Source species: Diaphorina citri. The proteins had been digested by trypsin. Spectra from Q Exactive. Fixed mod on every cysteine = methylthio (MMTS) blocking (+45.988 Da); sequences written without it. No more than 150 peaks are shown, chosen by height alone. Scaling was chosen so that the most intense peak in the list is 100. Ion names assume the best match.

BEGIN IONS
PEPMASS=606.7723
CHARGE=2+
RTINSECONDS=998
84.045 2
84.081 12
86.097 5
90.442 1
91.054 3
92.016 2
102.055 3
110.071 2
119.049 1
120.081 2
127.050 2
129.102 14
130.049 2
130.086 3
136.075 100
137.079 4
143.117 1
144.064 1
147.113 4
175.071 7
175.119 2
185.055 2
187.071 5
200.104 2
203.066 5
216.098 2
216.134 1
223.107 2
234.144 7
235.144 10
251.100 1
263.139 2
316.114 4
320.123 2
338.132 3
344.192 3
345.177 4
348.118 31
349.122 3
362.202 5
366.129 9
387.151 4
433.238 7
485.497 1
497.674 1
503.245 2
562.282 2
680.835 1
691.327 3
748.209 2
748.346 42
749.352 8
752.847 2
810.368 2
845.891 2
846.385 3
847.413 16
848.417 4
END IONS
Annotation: none made
Proposed peptide: not identified
Neutral mass: 1211.530 Da